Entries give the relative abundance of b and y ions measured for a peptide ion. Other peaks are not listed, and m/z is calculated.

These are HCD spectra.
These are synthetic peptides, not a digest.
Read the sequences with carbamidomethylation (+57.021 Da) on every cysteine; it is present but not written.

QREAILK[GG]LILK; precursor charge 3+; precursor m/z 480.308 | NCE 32
147.11 40 y1
207.61 3 b3 2+
243.13 5 b4 2+
260.20 39 y2
285.17 4 b2
299.67 3 b5 2+
364.76 1 y5 2+
373.28 19 y3
414.21 9 b3
421.30 12 y6 2+
477.28 8 b7 2+
485.25 84 b4
486.36 40 y4
533.82 7 b8 2+
590.36 3 b9 2+
598.33 100 b5
646.91 1 b10 2+
655.93 2 y10 2+
711.41 44 b6
728.50 45 y5
841.59 38 y6
953.55 6 b7
1066.64 5 b8

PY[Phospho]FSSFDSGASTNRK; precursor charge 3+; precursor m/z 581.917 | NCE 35
147.11 7 y1
259.66 7 y4 2+
303.17 23 y5 2+
303.21 5 y2
338.69 17 y6 2+
341.09 58 b2
367.20 17 y7 2+
410.72 25 y8 2+
417.26 16 y3
468.23 2 y9 2+
488.16 38 b3
518.30 34 y4
575.19 33 b4
605.34 100 y5
662.22 61 b5
676.37 41 y6
733.40 66 y7
809.29 14 b6
820.43 46 y8
924.32 26 b7
935.45 24 y9
1068.37 2 b9

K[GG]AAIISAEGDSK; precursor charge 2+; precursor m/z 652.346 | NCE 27
147.11 3 y1
234.14 23 y2
314.18 33 b2
349.17 2 y3
385.22 45 b3
406.19 14 y4
498.30 38 b4
535.24 9 y5
606.27 11 y6
611.39 23 b5
693.30 54 y7
698.42 4 b6
769.46 4 b7
806.39 73 y8
898.50 4 b8
919.47 48 y9
990.51 100 y10
1061.55 24 y11
1070.55 8 b10
1157.58 2 b11

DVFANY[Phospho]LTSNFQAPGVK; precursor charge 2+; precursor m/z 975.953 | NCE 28
147.11 4 y1
215.10 24 b2
246.18 2 y2
303.20 4 y3
362.17 21 b3
400.26 100 y4
433.21 4 b4
471.29 29 y5
547.25 3 b5
599.35 10 y6
746.42 13 y7
790.28 24 b6
860.46 15 y8
903.36 3 b7
947.49 34 y9
1004.41 4 b8
1048.54 49 y10
1161.63 39 y11
1404.66 10 y12
1518.70 17 y13
1589.74 4 y14

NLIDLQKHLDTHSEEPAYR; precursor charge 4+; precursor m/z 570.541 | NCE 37
175.12 27 y1
228.13 35 b2
253.64 9 y4 2+
338.18 6 y2
341.22 9 b3
409.22 9 y3
456.25 3 b4
485.56 4 y12 3+
494.73 20 y8 2+
506.27 100 y4
545.25 29 y9 2+
570.94 3 y14 3+
602.77 6 y10 2+
608.64 6 y15 3+
635.31 35 y5
646.98 19 y16 3+
647.99 5 b17 3+
659.31 17 y11 2+
684.68 9 y17 3+
727.84 43 y12 2+
764.36 37 y6
791.88 20 y13 2+
851.39 94 y7
855.91 4 y14 2+
912.46 6 y15 2+
969.97 7 y16 2+
988.45 12 y8
1089.50 11 y9
1204.52 15 y10
1317.61 10 y11
1454.67 3 y12

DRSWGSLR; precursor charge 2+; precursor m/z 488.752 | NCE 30
175.12 25 y1
272.14 5 b2
288.20 1 y2
359.17 1 b3
375.24 1 y3
431.24 100 y7 2+
432.26 14 y4
545.25 2 b4
602.27 3 b5
618.34 10 y5
689.30 11 b6
705.37 24 y6
802.38 10 b7

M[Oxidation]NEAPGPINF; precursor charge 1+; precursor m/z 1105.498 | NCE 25
262.09 1 b2
391.13 2 b3
462.17 6 b4
490.27 4 y4
547.29 1 y5
616.24 2 b6
644.34 100 y6
715.38 12 y7
826.38 6 b8
940.42 2 b9

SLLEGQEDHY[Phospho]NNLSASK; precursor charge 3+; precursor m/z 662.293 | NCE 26
147.11 2 y1
201.12 27 b2
234.14 3 y2
305.18 2 y3
314.21 7 b3
392.21 3 y4
443.25 1 b4
557.24 1 y9 2+
614.75 2 y10 2+
679.27 3 y11 2+
743.30 1 y12 2+
771.81 49 y13 2+
836.34 42 y14 2+
892.88 100 y15 2+
949.42 1 y16 2+
976.41 1 y8